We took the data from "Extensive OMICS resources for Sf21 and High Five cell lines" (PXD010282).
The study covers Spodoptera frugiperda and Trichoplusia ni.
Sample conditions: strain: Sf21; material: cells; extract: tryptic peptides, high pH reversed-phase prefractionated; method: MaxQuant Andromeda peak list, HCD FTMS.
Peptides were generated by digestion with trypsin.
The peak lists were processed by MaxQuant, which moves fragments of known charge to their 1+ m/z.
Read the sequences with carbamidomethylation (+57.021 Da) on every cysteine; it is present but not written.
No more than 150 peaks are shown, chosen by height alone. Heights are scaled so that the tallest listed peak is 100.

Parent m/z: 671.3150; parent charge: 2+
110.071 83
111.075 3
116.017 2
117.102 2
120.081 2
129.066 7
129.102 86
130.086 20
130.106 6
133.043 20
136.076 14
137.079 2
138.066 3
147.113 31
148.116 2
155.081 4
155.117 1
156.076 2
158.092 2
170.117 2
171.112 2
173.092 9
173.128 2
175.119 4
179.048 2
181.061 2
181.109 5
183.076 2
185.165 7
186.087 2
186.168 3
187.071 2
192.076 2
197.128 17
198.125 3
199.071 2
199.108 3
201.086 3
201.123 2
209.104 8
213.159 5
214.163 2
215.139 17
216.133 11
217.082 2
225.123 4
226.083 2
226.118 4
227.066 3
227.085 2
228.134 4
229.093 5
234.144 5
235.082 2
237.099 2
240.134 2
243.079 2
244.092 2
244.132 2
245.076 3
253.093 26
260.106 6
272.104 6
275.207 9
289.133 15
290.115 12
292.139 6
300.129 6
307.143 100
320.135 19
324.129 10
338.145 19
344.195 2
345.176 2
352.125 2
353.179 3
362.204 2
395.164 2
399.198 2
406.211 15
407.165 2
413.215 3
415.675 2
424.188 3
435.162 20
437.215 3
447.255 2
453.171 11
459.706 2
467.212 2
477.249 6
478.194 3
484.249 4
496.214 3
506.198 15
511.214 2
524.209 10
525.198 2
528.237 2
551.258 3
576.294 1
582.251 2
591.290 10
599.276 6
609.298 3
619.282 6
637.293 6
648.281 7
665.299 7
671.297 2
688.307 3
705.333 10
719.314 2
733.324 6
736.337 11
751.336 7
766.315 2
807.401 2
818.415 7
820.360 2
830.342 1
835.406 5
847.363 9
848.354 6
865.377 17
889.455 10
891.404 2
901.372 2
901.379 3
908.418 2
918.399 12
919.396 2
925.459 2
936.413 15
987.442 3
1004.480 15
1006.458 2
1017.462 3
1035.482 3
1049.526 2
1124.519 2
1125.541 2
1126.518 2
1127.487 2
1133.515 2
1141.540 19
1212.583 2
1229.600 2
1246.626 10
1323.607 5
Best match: EAHDALNNAVCK
Conf.: 0.99
Lower-ranked matches: none
Calculated monoisotopic mass: 1340.6143 Da; Error: +0.9 ppm; Cleavages seen: 11 of 11; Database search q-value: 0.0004; Precursor neutral mass: 1340.615 Da; Order not fixed by the main ion series: none
What each peak is: 110.071 immonium H, 111.075 immonium H 13C, 129.102 y1-H2O, 130.086 y1-NH3, 130.106 y1-H2O 13C, 133.043 immonium C(cam), 147.113 y1, 148.116 y1 13C, 158.092 internal NA-CO, 171.112 internal AV, 173.092 a2, 181.109 internal AH-CO, 183.076 b2-H2O, 186.087 internal NA, 187.071 internal DA, 201.086 b2, 209.104 internal AH, 228.134 internal LN, 229.093 internal NN, 253.093 internal HD, 260.106 internal VC, 289.133 y2-H2O, 290.115 y2-NH3, 300.129 internal NNA, 307.143 y2, 320.135 b3-H2O, 324.129 internal AHD, 338.145 b3, 395.164 internal AHDA, 399.198 internal NNAV, 406.211 y3, 413.215 internal ALNN, 424.188 b8-H2O 2+, 435.162 b4-H2O, 437.215 internal HDAL, 453.171 b4, 459.706 b9-H2O 2+, 477.249 y4, 496.214 a5, 506.198 b5-H2O, 524.209 b5, 591.290 y5, 609.298 a6, 619.282 b6-H2O, 637.293 b6, 688.307 y6-NH3, 705.333 y6, 733.324 b7-H2O, 751.336 b7, 818.415 y7, 847.363 b8-H2O, 848.354 b8-NH3, 865.377 b8, 889.455 y8, 908.418 a9, 918.399 b9-H2O, 919.396 b9-H2O 13C, 936.413 b9, 1004.480 y9, 1035.482 b10, 1124.519 y10-NH3, 1141.540 y10, 1212.583 y11